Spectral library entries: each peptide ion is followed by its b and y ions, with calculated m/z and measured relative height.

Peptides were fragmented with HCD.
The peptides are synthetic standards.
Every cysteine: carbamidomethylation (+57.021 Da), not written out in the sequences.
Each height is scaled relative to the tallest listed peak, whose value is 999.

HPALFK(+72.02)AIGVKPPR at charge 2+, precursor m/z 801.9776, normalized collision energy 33
175.119=568 = y1; 235.119=999 = b2; 306.156=83 = b3; 369.224=528 = y3; 419.235=169 = b7^2
419.240=169 = b4; 497.319=162 = y4; 653.409=318 = y6; 733.448=702 = y13^2; 766.493=239 = y7
837.531=292 = y8; 1037.647=322 = y9; 1184.715=394 = y10; 1297.799=615 = y11; 1368.836=901 = y12
1465.889=344 = y13

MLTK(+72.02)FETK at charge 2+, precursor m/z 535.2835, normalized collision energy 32
147.113=366 = y1; 245.132=275 = b2; 248.160=303 = y2; 346.180=44 = b3; 347.186=10 = b5^2
362.697=14 = y5^2; 377.203=97 = y3; 411.707=4 = b6^2; 413.221=113 = y6^2; 469.763=58 = y7^2
524.271=359 = y4; 546.296=28 = b4; 724.388=277 = y5; 825.435=999 = y6; 923.454=3 = b7
938.519=306 = y7

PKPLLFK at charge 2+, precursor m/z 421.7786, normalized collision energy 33
147.113=380 = y1; 226.155=282 = b2; 294.181=439 = y2; 309.205=33 = y5^2; 407.265=297 = y3
520.349=107 = y4; 617.402=999 = y5; 745.497=115 = y6

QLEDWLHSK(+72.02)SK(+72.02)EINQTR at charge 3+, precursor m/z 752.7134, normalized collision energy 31
175.119=912 = y1; 242.150=452 = b2; 276.167=259 = y2; 371.193=220 = b3; 404.225=469 = y3
480.759=82 = y7^2; 486.219=92 = b4; 518.268=879 = y4; 524.275=217 = y8^2; 624.333=40 = y9^2
631.352=597 = y5; 648.815=76 = b10^2; 736.379=700 = y11^2; 760.395=999 = y6; 792.921=297 = y12^2
885.960=17 = y13^2; 922.442=38 = b7; 943.474=478 = y14^2; 960.511=449 = y7; 1007.995=279 = y15^2
1047.543=606 = y8; 1247.659=194 = y9; 1296.622=99 = b10; 1334.691=495 = y10; 1471.750=75 = y11

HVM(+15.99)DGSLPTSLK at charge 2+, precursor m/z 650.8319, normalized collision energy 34
147.113=734 = y1; 237.135=999 = b2; 260.197=446 = y2; 347.229=380 = y3; 384.170=36 = b3
427.197=44 = b8^2; 448.277=69 = y4; 459.251=46 = y9^2; 499.197=77 = b4; 545.329=909 = y5
643.250=150 = b6; 658.413=48 = y6; 756.334=560 = b7; 802.467=266 = y8; 917.494=262 = y9
954.435=52 = b9; 1041.467=92 = b10; 1064.529=416 = y10; 1154.551=38 = b11; 1163.598=106 = y11

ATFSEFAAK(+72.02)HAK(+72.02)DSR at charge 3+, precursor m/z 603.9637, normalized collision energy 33
173.092=255 = b2; 175.119=119 = y1; 262.151=999 = y2; 320.160=13 = b3; 377.178=123 = y3
393.199=131 = y6^2; 407.193=32 = b4; 493.257=111 = y7^2; 528.775=272 = y8^2; 536.235=11 = b5
564.294=306 = y9^2; 577.294=159 = y4; 637.828=512 = y10^2; 648.331=378 = y5; 702.349=259 = y11^2
745.865=629 = y12^2; 754.341=49 = b7; 785.390=740 = y6; 819.400=327 = y13^2; 869.923=22 = y14^2
985.506=314 = y7; 1056.543=329 = y8; 1127.580=252 = y9; 1274.649=102 = y10; 1403.691=23 = y11

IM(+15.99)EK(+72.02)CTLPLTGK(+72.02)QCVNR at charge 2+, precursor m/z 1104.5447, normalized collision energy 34
175.119=999 = y1; 261.127=318 = b2; 289.162=226 = y2; 388.230=163 = y3; 390.169=186 = b3
590.285=455 = b4

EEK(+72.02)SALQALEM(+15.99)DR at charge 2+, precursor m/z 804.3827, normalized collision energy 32
175.119=487 = y1; 259.092=124 = b2; 290.146=274 = y2; 437.181=259 = y3; 459.209=421 = b3
546.241=103 = b4; 566.224=337 = y4; 575.282=18 = y10^2; 617.278=67 = b5; 675.340=139 = y11^2
679.308=332 = y5; 750.345=938 = y6; 858.420=53 = b7; 878.404=999 = y7; 929.457=27 = b8
991.488=821 = y8; 1062.525=365 = y9; 1149.557=528 = y10; 1349.673=129 = y11; 1478.716=19 = y12